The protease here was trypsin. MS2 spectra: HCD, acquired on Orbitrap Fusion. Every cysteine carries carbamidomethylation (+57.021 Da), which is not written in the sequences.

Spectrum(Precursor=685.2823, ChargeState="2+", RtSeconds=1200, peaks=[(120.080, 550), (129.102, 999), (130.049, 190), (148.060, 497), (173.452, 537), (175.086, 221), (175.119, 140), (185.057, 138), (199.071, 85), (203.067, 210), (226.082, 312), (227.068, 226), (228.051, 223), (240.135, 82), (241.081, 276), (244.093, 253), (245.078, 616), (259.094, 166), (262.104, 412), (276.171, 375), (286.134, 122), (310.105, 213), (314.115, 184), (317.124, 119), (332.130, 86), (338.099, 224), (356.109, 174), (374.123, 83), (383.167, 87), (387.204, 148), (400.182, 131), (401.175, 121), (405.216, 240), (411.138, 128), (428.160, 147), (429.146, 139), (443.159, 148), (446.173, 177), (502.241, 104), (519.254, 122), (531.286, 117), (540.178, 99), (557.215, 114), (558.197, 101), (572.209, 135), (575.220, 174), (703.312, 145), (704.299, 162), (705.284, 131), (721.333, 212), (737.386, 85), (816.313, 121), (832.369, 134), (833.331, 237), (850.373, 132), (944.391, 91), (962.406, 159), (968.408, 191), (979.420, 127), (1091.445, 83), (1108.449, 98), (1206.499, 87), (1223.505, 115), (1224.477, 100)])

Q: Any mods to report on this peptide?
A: Yes, list oxidation on W5.

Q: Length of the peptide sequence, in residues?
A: Its length is 10 residues.

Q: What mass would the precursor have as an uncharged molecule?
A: 1368.550 Da, which is the difference m/z − 1.00728 multiplied by 2.

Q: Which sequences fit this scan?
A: FKENW(+15.99)EEENE
ID confidence: highly likely

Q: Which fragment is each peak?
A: 245.078 [y2-NH3], 120.080 [immonium F], 148.060 [y1], 262.104 [y2], 276.171 [b2], 244.093 [y2-H2O], 405.216 [b3], 721.333 [b5], 130.049 [y1-H2O], 704.299 [b5-NH3], 962.406 [b7-NH3], 387.204 [b3-H2O], 703.312 [b5-H2O], 832.369 [b6-H2O], 850.373 [b6], 979.420 [b7], 519.254 [b4], 1108.449 [b8], 374.123 [y3-NH3], 1091.445 [b8-NH3]